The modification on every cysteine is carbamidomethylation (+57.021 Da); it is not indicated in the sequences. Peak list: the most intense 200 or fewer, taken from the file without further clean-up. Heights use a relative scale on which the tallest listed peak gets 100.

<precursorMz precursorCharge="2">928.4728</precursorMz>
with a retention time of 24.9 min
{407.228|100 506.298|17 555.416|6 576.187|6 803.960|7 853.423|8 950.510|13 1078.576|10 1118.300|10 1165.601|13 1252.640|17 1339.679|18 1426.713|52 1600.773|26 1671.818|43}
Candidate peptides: {"AIASSSSSSQTTELVPYK": "99%"}
Chemical formula: C79H130N20O31 | Calculated mass: 1854.9211 Da | Precursor mass error: +5.4 ppm | Intensity explained: 89% | Backbone bonds with an ion: 10 of 17 | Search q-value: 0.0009 | Precursor neutral mass: 1854.931 Da | Residues whose order the peaks leave open: A1-I2, T11-L14, P16-K18
Assigned peaks:
| m/z | ion |
|---|---|
| 407.228 | y_3 |
| 1426.713 | y_13 |
| 1671.818 | y_16 |
| 1600.773 | y_15 |
| 1339.679 | y_12 |
| 1252.640 | y_11 |
| 506.298 | y_4 |
| 950.510 | y_8 |
| 1165.601 | y_10 |
| 1078.576 | y_9 |

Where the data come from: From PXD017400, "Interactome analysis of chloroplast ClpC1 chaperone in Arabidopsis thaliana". The sample comes from Arabidopsis thaliana. Protein cleavage by trypsin. Which instrument? Q Exactive.